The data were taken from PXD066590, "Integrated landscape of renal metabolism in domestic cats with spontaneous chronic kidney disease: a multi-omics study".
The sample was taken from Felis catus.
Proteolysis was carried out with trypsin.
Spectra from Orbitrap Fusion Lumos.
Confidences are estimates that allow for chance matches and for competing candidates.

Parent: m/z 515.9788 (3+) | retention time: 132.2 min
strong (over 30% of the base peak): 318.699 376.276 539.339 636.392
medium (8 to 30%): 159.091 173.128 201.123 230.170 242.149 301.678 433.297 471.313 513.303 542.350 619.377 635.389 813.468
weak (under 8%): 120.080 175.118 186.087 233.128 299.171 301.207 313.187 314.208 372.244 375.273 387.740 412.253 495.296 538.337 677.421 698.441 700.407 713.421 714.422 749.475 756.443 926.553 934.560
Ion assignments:
mz,ion
376.276,y1
539.339,y2
636.392,y3
318.699,y3++
749.475,y4
934.560,y6
201.123,b2
314.208,b3
513.303,b5
495.296,b5-H2O
173.128,a2
186.087,int AN
242.149,int LQ
299.171,int QAV
313.187,int LQA
412.253,int LQAV
230.170,intact tag
Leading candidate: SLLQAVANLPYK[TMT6plex]
Confidence in the match: 0.99
PTMs: a TMT 6/10/11-plex tag on K12; Chemical formula: C69[13C]4H121N16[15N]O19; Calculated mass: 1544.9129 Da; Precursor mass error: +1.1 ppm; Intensity explained: 63%; Bond coverage: 8 of 11; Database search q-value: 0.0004; From protein: Collagen type XII alpha 1 chain (COL12A1, A0ABI7XGY5); Protein's organism: Felis catus